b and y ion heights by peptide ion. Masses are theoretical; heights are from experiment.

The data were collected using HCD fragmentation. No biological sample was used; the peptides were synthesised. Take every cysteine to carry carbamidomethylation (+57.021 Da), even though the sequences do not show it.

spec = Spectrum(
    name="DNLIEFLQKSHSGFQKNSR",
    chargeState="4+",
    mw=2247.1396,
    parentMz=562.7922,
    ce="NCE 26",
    moz=np.array([175.119, 230.077, 343.161, 456.245, 506.271, 530.768, 551.301, 555.294, 574.284, 598.308, 636.003, 638.331, 673.697, 702.361, 832.437, 896.958]),
    rel_int=np.array([0.036, 0.375, 0.174, 0.031, 0.052, 0.026, 0.030, 0.161, 0.035, 0.794, 1.000, 0.063, 0.618, 0.027, 0.033, 0.023]),
    label=["y1", "b2", "b3", "b4", "y13^3+", "y9^2+", "b9^2+", "y14^3+", "y10^2+", "y15^3+", "y16^3+", "y11^2+", "y17^3+", "y12^2+", "y14^2+", "y15^2+"]
)

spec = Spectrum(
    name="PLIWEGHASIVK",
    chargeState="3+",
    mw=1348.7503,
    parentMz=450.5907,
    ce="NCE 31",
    moz=np.array([147.113, 211.144, 246.181, 324.228, 327.700, 356.211, 359.265, 417.219, 420.732, 446.297, 452.737, 496.253, 510.307, 513.772, 517.334, 552.795, 570.314, 602.330, 626.856, 639.350, 654.393, 696.372, 711.415, 833.430, 840.457, 904.468, 991.500, 1026.537, 1104.584]),
    rel_int=np.array([0.666, 1.000, 0.239, 0.180, 0.156, 0.238, 0.032, 0.145, 0.109, 0.183, 0.134, 0.464, 0.067, 0.898, 0.323, 0.047, 0.693, 0.012, 0.273, 0.042, 0.112, 0.035, 0.432, 0.016, 0.510, 0.014, 0.078, 0.371, 0.027]),
    label=["y1", "b2", "y2", "b3", "y6^2+", "y7^2+", "y3", "b7^2+", "y8^2+", "y4", "b8^2+", "b9^2+", "b4", "y9^2+", "y5", "b10^2+", "y10^2+", "b11^2+", "y11^2+", "b5", "y6", "b6", "y7", "b7", "y8", "b8", "b9", "y9", "b10"]
)

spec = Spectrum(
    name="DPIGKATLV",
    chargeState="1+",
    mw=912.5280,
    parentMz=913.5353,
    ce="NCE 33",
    moz=np.array([213.087, 231.170, 326.171, 332.218, 383.193, 511.287, 531.350, 582.325, 588.372, 683.372, 701.456, 796.456, 798.508]),
    rel_int=np.array([0.510, 0.039, 0.551, 0.015, 0.551, 0.492, 0.238, 1.000, 0.442, 0.463, 0.032, 0.291, 0.338]),
    label=["b2", "y2", "b3", "y3", "b4", "b5", "y5", "b6", "y6", "b7", "y7", "b8", "y8"]
)

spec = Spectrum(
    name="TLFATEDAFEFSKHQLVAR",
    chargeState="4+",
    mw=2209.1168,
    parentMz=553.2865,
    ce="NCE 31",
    moz=np.array([175.119, 215.139, 246.156, 345.224, 362.217, 426.264, 458.309, 469.780, 534.292, 543.314, 586.367, 593.300, 607.836, 616.979, 666.002, 679.342, 681.370, 716.888, 723.426, 774.402, 838.923, 889.447, 924.966, 938.553, 1085.621]),
    rel_int=np.array([0.284, 0.623, 0.072, 0.081, 0.177, 0.058, 0.093, 0.112, 0.060, 0.334, 0.166, 0.308, 0.369, 0.228, 0.081, 0.095, 0.528, 0.424, 0.376, 0.631, 0.431, 1.000, 0.280, 0.085, 0.065]),
    label=["y1", "b2", "y2", "y3", "y6^2+", "y7^2+", "y4", "y8^2+", "b5", "y9^2+", "y5", "y15^3+", "y10^2+", "y16^3+", "y17^3+", "b18^3+", "y11^2+", "y12^2+", "y6", "y13^2+", "y14^2+", "y15^2+", "y16^2+", "y8", "y9"]
)

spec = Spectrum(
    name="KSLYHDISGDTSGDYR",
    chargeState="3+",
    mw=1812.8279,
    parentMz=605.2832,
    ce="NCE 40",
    moz=np.array([175.119, 216.134, 315.174, 338.182, 372.687, 453.209, 492.282, 501.256, 510.231, 597.263, 629.341, 698.310, 744.367, 813.337, 870.359, 957.391, 1070.475, 1185.502]),
    rel_int=np.array([0.224, 0.017, 0.041, 1.000, 0.126, 0.037, 0.037, 0.049, 0.104, 0.158, 0.030, 0.217, 0.124, 0.036, 0.104, 0.179, 0.054, 0.038]),
    label=["y1", "b2", "b5^2+", "y2", "b6^2+", "y3", "b4", "b9^2+", "y4", "y5", "b5", "y6", "b6", "y7", "y8", "y9", "y10", "y11"]
)

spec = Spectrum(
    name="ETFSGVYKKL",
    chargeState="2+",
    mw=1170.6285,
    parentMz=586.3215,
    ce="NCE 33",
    moz=np.array([132.102, 231.098, 260.197, 388.292, 397.742, 471.276, 520.774, 521.800, 551.355, 650.424, 707.445, 794.477, 941.545, 1040.541, 1042.593]),
    rel_int=np.array([0.206, 0.389, 0.804, 0.370, 0.284, 0.318, 0.180, 0.187, 0.539, 0.134, 0.584, 1.000, 0.653, 0.097, 0.089]),
    label=["y1", "b2", "y2", "y3", "y7^2+", "y8^2+", "b9^2+", "y9^2+", "y4", "y5", "y6", "y7", "y8", "b9", "y9"]
)

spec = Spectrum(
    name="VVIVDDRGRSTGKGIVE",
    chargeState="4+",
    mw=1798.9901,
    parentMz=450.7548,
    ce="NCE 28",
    moz=np.array([148.060, 199.144, 247.129, 312.228, 360.213, 387.223, 425.565, 461.928, 463.908, 480.935, 496.930, 502.280, 505.791, 518.630, 526.324, 534.625, 551.653, 567.648, 580.331, 599.831, 637.844, 692.389, 695.358, 720.900, 744.892, 777.442, 790.430, 801.434]),
    rel_int=np.array([0.078, 0.107, 0.060, 0.009, 0.001, 0.013, 0.105, 0.001, 0.013, 0.002, 0.088, 0.003, 0.001, 0.020, 0.002, 1.000, 0.001, 0.345, 0.021, 0.002, 0.013, 0.003, 0.010, 0.003, 0.014, 0.011, 0.001, 0.002]),
    label=["y1", "b2", "y2", "b3", "y3", "y11^3+", "y12^3+", "b13^3+", "y13^3+", "b14^3+", "y14^3+", "y10^2+", "b9^2+", "b15^3+", "b5", "y15^3+", "b16^3+", "y16^3+", "y11^2+", "b11^2+", "y12^2+", "b13^2+", "y13^2+", "b14^2+", "y14^2+", "b15^2+", "y8", "y15^2+"]
)

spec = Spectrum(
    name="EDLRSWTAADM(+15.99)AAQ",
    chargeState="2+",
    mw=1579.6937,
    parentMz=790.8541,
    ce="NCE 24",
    moz=np.array([147.076, 218.114, 245.077, 289.151, 436.186, 480.233, 514.262, 515.751, 551.213, 573.265, 601.294, 622.250, 646.782, 668.819, 682.301, 693.287, 717.820, 726.333, 787.373, 794.335, 888.421, 959.458, 980.414, 1030.495, 1067.446, 1145.522, 1223.547, 1292.558, 1336.631, 1363.595, 1434.632]),
    rel_int=np.array([1.000, 0.644, 0.056, 0.211, 0.115, 0.016, 0.120, 0.033, 0.161, 0.289, 0.078, 0.144, 0.784, 0.087, 0.717, 0.168, 0.344, 0.023, 0.276, 0.118, 0.314, 0.392, 0.026, 0.488, 0.033, 0.274, 0.021, 0.280, 0.024, 0.439, 0.701]),
    label=["y1", "y2", "b2", "y3", "y4", "b8^2+", "b4", "b9^2+", "y5", "b10^2+", "b5", "y6", "b11^2+", "y12^2+", "b12^2+", "y7", "b13^2+", "y13^2+", "b6", "y8", "b7", "b8", "y9", "b9", "y10", "b10", "y11", "b11", "y12", "b12", "b13"]
)

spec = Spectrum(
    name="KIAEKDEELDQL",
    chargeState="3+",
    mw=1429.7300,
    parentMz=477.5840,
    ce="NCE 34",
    moz=np.array([132.102, 242.186, 260.160, 313.223, 343.198, 407.719, 442.266, 472.240, 528.782, 570.361, 586.296, 650.325, 685.388, 814.430, 943.473, 1056.557, 1171.584]),
    rel_int=np.array([1.000, 0.196, 0.027, 0.138, 0.087, 0.104, 0.221, 0.510, 0.341, 0.085, 0.776, 0.076, 0.100, 0.077, 0.166, 0.051, 0.053]),
    label=["y1", "b2", "y2", "b3", "b6^2+", "b7^2+", "b4", "b8^2+", "b9^2+", "b5", "b10^2+", "b11^2+", "b6", "b7", "b8", "b9", "b10"]
)

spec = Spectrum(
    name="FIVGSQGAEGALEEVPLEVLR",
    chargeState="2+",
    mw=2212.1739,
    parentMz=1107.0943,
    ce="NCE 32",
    moz=np.array([175.119, 261.160, 288.203, 387.271, 726.451, 825.519, 954.562, 1083.604, 1196.688, 1267.726, 1324.747, 1453.790, 1524.827, 1581.848, 1853.960]),
    rel_int=np.array([0.111, 0.322, 0.076, 0.103, 1.000, 0.231, 0.191, 0.321, 0.329, 0.159, 0.568, 0.291, 0.160, 0.408, 0.094]),
    label=["y1", "b2", "y2", "y3", "y6", "y7", "y8", "y9", "y10", "y11", "y12", "y13", "y14", "y15", "y18"]
)

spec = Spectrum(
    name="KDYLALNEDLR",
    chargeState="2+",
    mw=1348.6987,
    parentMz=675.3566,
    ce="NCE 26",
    moz=np.array([175.119, 244.129, 288.203, 403.230, 407.193, 520.277, 532.273, 553.796, 591.314, 646.315, 704.398, 759.400, 818.441, 830.437, 943.521, 947.483, 1062.510, 1106.584, 1175.594, 1221.611]),
    rel_int=np.array([0.066, 0.224, 1.000, 0.050, 0.142, 0.198, 0.049, 0.012, 0.172, 0.281, 0.151, 0.428, 0.023, 0.730, 0.299, 0.027, 0.583, 0.384, 0.023, 0.464]),
    label=["y1", "b2", "y2", "y3", "b3", "b4", "y4", "y9^2+", "b5", "y5", "b6", "y6", "b7", "y7", "y8", "b8", "b9", "y9", "b10", "y10"]
)

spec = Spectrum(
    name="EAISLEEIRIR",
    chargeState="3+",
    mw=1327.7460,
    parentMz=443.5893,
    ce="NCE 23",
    moz=np.array([175.119, 201.087, 279.198, 314.171, 343.719, 408.240, 464.782, 508.298, 564.840, 600.359]),
    rel_int=np.array([0.003, 0.024, 0.015, 0.005, 0.017, 0.148, 0.191, 1.000, 0.196, 0.027]),
    label=["y1", "b2", "y4^2+", "b3", "y5^2+", "y6^2+", "y7^2+", "y8^2+", "y9^2+", "y10^2+"]
)

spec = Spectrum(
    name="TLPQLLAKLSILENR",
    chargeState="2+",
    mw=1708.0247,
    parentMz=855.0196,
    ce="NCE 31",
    moz=np.array([175.119, 215.139, 289.162, 312.192, 418.204, 440.250, 486.795, 522.314, 531.289, 553.334, 578.856, 635.398, 644.373, 666.419, 699.427, 731.405, 737.456, 747.954, 804.496, 844.489, 865.551, 972.584, 978.635, 1043.621, 1065.667, 1156.705, 1269.789, 1397.848, 1494.900]),
    rel_int=np.array([0.016, 0.031, 0.057, 0.002, 0.019, 0.020, 0.001, 0.005, 0.034, 0.041, 0.005, 0.047, 0.028, 0.022, 0.022, 0.126, 0.013, 1.000, 0.030, 0.156, 0.002, 0.144, 0.018, 0.217, 0.005, 0.148, 0.076, 0.021, 0.052]),
    label=["y1", "b2", "y2", "b3", "y3", "b4", "y8^2+", "y9^2+", "y4", "b5", "y10^2+", "y11^2+", "y5", "b6", "y12^2+", "y6", "b7", "y13^2+", "y14^2+", "y7", "b8", "y8", "b9", "y9", "b10", "y10", "y11", "y12", "y13"]
)